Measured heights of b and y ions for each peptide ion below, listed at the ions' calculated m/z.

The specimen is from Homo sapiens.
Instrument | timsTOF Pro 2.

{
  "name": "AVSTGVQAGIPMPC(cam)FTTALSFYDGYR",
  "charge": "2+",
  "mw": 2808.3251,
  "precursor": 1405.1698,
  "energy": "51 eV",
  "peak_mz": [395.204,515.282,643.341,714.378,771.400,884.484,1112.577],
  "intensity": [193,193,999,631,175,946,456],
  "assignment": ["y3","b6","b7","b8","b9","b10","b12"]
}

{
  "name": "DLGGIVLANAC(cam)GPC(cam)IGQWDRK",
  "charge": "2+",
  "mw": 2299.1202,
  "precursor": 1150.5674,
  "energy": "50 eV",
  "peak_mz": [303.214,343.161,456.245,555.314,604.320,668.398,732.379,789.400,924.515,1141.567,1376.620,1632.737],
  "intensity": [589,269,589,999,461,166,307,589,423,307,346,346],
  "assignment": ["y2","b4","b5","b6","y4","b7","y5","y6","b10","b12","y11","y14"]
}

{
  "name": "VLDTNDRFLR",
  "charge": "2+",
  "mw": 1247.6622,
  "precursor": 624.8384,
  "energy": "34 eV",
  "peak_mz": [288.203,435.271,591.373,658.304,814.405,820.442,961.474,1036.517,1074.558,1149.601],
  "intensity": [184,438,96,193,683,237,430,999,394,202],
  "assignment": ["y2","y3","y4","b6","b7","y6","b8","y8","b9","y9"]
}

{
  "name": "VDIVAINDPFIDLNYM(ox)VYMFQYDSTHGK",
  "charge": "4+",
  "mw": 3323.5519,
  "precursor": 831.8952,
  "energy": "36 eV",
  "peak_mz": [328.187,341.193,427.255,498.292,529.273,607.269,611.376,644.300,725.419,807.363,893.384,950.406,1006.948,1064.461,1082.490,1121.003,1213.531,1243.064,1376.594,1475.662],
  "intensity": [93,999,663,560,112,514,121,121,93,93,794,710,93,205,504,411,215,103,224,318],
  "assignment": ["b3","y3","b4","b5","y5","y10++","b6","y6","b7","y7","y14++","y15++","y16++","y17++","y9","y18++","y10","y20++","y11","y12"]
}

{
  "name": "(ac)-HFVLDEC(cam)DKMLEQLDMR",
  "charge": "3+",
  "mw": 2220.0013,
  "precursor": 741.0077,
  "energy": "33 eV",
  "peak_mz": [306.159,421.186,426.214,518.252,539.298,582.299,593.763,654.325,659.284,662.329,715.826,719.828,784.349,791.372,841.863,844.376,898.405,900.918,904.456,958.432,1035.496,1058.425,1186.520,1317.560],
  "intensity": [533,95,304,257,304,361,114,95,580,228,552,999,799,371,219,761,504,552,114,266,257,495,523,361],
  "assignment": ["y2","y3","b3","y8++","b4","y9++","b9++","b5","b10++","y5","b11++","y11++","y12++","y6","y13++","b13++","y14++","b14++","y7","b15++","y8","b8","b9","b10"]
}

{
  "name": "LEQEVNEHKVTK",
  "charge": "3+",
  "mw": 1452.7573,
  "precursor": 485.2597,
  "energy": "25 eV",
  "peak_mz": [243.134,248.160,347.229,371.193,428.238,475.324,477.772,500.235,542.293,599.304,606.323,612.383,654.333,670.844,741.425,842.389,855.468,954.537,1083.579],
  "intensity": [445,66,289,301,138,60,349,313,391,132,746,217,175,999,253,355,283,180,66],
  "assignment": ["b2","y2","y3","b3","y7++","y4","y8++","b4","y9++","b5","y10++","y5","b11++","y11++","y6","b7","y7","y8","y9"]
}

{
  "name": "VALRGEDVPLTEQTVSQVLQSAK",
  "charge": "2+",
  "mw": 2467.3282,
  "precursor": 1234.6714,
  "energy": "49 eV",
  "peak_mz": [440.298,546.325,741.389,840.457,1188.658,1628.885],
  "intensity": [448,896,379,999,861,344],
  "assignment": ["b4","y5","b7","b8","y11","y15"]
}

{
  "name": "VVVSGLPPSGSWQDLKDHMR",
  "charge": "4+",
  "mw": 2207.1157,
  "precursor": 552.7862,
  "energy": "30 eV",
  "peak_mz": [558.245,614.798,658.314,778.867,799.424,1228.589,1459.675],
  "intensity": [275,575,150,999,599,162,262],
  "assignment": ["y4","y9++","y10++","y13++","y6","y9","y12"]
}

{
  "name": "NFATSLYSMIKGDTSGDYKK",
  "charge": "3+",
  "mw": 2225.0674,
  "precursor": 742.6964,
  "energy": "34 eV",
  "peak_mz": [262.119,275.208,333.156,434.203,438.271,485.727,549.775,634.320,715.353,797.383,798.399,853.427,896.943,913.426,947.467,970.448,982.985,1056.520,1098.543,1429.699,1592.762],
  "intensity": [837,487,512,150,849,549,425,712,762,999,899,337,300,125,812,649,599,175,262,337,300],
  "assignment": ["b2","y2","b3","b4","y3","y9++","y10++","b6","y13++","b7","y7","y15++","y16++","y8","y17++","y9","y18++","y19++","y10","y13","y14"]
}

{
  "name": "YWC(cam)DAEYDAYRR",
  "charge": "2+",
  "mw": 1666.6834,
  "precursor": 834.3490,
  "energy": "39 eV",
  "peak_mz": [350.150,565.320,625.208,696.245,825.287,843.411,1158.517,1318.548,1493.579],
  "intensity": [382,999,808,764,955,529,397,147,500],
  "assignment": ["b2","y4","b4","b5","b6","y6","y9","y10","b11"]
}